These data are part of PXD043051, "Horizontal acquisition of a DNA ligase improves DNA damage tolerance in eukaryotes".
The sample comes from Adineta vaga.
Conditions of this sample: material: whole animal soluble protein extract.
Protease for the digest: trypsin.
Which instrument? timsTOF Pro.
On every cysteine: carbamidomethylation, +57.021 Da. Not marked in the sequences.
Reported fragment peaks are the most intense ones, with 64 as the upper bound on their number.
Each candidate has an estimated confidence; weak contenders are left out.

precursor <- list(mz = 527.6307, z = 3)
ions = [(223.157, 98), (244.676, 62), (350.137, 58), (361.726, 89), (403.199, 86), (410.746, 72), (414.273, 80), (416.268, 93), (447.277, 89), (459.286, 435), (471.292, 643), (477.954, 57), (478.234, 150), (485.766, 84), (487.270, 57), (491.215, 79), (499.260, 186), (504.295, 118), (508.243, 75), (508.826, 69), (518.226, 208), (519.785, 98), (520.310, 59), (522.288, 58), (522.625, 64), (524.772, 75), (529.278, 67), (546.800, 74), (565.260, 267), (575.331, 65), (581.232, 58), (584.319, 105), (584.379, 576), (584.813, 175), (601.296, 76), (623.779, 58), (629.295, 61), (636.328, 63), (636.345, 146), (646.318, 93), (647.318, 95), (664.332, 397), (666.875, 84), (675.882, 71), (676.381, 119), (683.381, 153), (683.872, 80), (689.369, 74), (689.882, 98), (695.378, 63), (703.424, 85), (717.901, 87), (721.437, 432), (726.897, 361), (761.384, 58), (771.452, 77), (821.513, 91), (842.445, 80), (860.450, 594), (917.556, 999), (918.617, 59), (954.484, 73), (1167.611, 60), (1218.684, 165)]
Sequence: KSFDSVPVHLGPLGK (confident, 99%)
Modifications: none | Elemental formula: C73H117N19O20 | Calculated monoisotopic mass: 1579.8722 Da | Precursor error: -1.2 ppm | Cleavages seen: 13 of 14 | Protein match: Uncharacterized protein (XAT740_LOCUS17425, A0A814MU63) | Location: 51-65 | Precursor neutral mass: 1579.870 Da | Order not fixed by the main ion series: P12-L13
Annotation: 917.556 = y9 | 471.292 = y5 | 860.450 = b8 | 584.379 = y6 | 459.286 = y9^2 | 721.437 = y7 | 664.332 = b6 | 726.897 = y14^2 | 565.260 = b5 | 499.260 = b9^2 | 1218.684 = y12 | 683.381 = y13^2 | 478.234 = b4 | 504.295 = internal-PVHLG | 584.319 = b11^2 | 646.318 = b6-H2O | 717.901 = b14^2 | 414.273 = y4 | 842.445 = b8-H2O | 689.369 = b13^2 | 546.800 = b10-H2O^2 | 508.826 = y10^2 | 1167.611 = b11 | 350.137 = internal-SFD | 761.384 = b7